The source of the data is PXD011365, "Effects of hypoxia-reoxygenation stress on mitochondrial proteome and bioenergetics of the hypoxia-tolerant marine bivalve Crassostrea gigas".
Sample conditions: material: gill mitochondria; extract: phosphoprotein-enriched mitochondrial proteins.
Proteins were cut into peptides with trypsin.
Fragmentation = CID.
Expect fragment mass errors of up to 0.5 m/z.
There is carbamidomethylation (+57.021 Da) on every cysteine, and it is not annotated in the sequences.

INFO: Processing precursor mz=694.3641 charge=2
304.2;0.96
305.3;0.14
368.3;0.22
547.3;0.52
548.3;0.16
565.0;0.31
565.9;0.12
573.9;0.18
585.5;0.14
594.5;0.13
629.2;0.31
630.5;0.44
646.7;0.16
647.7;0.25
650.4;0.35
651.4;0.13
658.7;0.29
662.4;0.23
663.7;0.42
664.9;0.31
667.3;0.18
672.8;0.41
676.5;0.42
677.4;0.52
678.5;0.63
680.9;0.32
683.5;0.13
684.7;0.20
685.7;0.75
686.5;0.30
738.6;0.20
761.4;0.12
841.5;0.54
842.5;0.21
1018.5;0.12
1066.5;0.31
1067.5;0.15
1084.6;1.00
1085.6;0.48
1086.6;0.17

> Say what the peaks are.
y2 at 304.2; y4 at 547.3; y5 at 662.4; y6 at 761.4; y8 at 1018.5; y9++ at 573.9; y10++ at 630.5; b7 at 841.5; b9 at 1084.6; b9-H2O at 1066.5; precursor-H2O++ at 685.7; y4 13C at 548.3; b7 13C at 842.5; b9 13C at 1085.6

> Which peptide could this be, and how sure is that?
KIQQEVDKDER
Posterior probability: 0.99

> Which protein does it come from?
Protein quiver (A0A8W8J7X5), residues 75 to 85; it is shared, with other genes numbering 2.